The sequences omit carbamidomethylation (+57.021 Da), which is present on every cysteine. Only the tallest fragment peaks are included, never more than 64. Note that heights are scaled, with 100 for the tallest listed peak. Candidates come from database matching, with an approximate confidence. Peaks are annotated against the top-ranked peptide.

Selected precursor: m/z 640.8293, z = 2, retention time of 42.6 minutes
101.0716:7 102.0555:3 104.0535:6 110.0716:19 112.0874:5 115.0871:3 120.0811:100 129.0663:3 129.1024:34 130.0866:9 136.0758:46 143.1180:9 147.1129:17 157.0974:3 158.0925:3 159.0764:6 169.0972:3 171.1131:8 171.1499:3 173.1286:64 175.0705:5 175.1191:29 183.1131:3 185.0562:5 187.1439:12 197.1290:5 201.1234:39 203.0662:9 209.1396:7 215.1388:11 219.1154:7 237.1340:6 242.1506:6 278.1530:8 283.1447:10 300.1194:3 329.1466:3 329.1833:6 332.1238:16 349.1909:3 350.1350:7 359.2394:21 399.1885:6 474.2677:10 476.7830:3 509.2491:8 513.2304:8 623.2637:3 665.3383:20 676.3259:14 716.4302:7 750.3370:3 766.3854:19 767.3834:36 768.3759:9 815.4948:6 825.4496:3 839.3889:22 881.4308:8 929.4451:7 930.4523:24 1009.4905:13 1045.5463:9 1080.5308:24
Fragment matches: 175.1191 y1, 359.2394 y3, 474.2677 y4, 676.3259 y6, 839.3889 y7, 1009.4905 y9, 1080.5308 y10, 201.1234 b2, 329.1833 b4, 158.0925 y1-NH3, 183.1131 b2-H2O, 173.1286 a2, 242.1506 int(AGL), 112.0874 imm(R-NH3), 136.0758 imm(Y)
Peptide matches:
  TVAGLYSDN(deam)AIR (secure, 99%)
Elemental formula: C55H89N15O20 | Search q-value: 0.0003 | Protein: Peptidase MA-like domain-containing protein (MXAN_5875, Q1D011) | Species: Myxococcus xanthus | Measured neutral mass: 1279.644 Da | Order taken from the database: T1-V2, S7-D8, A10-I11

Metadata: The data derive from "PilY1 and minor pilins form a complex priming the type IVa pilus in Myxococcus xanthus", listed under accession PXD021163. Species: Myxococcus xanthus DK 1622. The sample: strain: DK1622 derivative. Proteins were subjected to digestion with trypsin. The mass spectrometer was Q Exactive.